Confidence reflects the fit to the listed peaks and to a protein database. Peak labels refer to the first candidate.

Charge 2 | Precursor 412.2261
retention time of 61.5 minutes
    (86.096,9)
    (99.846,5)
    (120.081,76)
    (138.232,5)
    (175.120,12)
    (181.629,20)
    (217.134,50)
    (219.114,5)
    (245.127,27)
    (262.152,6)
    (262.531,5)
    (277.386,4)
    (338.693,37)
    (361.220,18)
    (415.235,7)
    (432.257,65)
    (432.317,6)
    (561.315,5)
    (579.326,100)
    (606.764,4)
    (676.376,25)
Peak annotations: y5 at 579.326; imm. F at 120.081; y4 at 432.257; a2 at 217.134; y6++ at 338.693; b2 at 245.127; y6 at 676.376; y3 at 361.220; y1 at 175.120; y4-NH3 at 415.235; y2 at 262.152; int(FA) at 219.114; y5-H2O at 561.315
Rank 1: FPFAVSR, firm, 99%
PTMs: none; Molecular formula: C40H58N10O9; Calculated monoisotopic mass: 822.4388 Da; Mass error: -1.4 ppm; Explained intensity: 88%; Bond coverage: 6 of 6; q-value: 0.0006; Protein match: Mitogen-activated protein kinase kinase 5 (MKK5, Q8RXG3); Organism: Arabidopsis thaliana

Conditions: The sample analysed here came from Arabidopsis thaliana. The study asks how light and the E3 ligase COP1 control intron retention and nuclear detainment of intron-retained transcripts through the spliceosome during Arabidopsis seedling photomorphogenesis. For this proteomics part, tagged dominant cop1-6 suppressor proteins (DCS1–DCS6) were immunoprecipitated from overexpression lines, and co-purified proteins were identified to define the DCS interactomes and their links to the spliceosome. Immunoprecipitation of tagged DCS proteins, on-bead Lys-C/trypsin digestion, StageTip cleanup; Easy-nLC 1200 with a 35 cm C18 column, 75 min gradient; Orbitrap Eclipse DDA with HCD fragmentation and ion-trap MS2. Sample details: genotype: DCS1 overexpression (YFP tag); treatment: immunoprecipitation bait DCS1 (YFP tag). Digestion was done with trypsin. Precursors were fragmented using HCD.